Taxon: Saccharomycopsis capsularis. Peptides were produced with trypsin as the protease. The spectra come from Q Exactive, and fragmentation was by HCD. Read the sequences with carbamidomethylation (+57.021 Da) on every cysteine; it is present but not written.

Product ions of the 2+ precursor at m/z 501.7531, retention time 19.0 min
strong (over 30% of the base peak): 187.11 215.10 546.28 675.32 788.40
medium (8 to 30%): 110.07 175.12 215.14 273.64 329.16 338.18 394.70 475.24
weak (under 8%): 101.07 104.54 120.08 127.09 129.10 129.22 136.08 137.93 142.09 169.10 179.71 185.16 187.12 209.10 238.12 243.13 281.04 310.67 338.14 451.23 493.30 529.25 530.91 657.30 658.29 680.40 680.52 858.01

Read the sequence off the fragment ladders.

The 2+ precursor at m/z 501.7531 corresponds to a neutral mass of 1001.492 Da.

y series (read from the C-terminus; start 19.018, water plus a proton):
y1 175.12: +156.10 = R
y2 338.18: +163.06 = Y
y3 475.24: +137.06 = H
y4 546.28: +71.04 = A
y5 675.32: +129.04 = E
y6 788.40: +113.08 = L/I
From the final y ion to the whole peptide (MH+): 214.10 = possibly D + V

Reading, N- to C-terminus: <214.10>LEAHYR (unresolved stretches are given as masses). Leu and Ile weigh the same, so both are written L.

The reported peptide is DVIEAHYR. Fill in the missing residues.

The gap of 214.10 is DV, calculated 214.095.
Calculated mass 1001.493 Da; observed 1001.492 Da.

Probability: 0.99
Assigned peaks: 175.12 -> y1, 338.18 -> y2, 475.24 -> y3, 546.28 -> y4, 273.64 -> y4^2, 675.32 -> y5, 788.40 -> y6, 394.70 -> y6^2, 215.10 -> b2, 529.25 -> y4-NH3, 657.30 -> y5-H2O, 658.29 -> y5-NH3, 329.16 -> y5-H2O^2, 187.11 -> a2, 209.10 -> int(AH), 215.14 -> int(IE-CO), 243.13 -> int(IE), 338.14 -> int(EAH), 451.23 -> int(IEAH), 110.07 -> imm. H, 136.08 -> imm. Y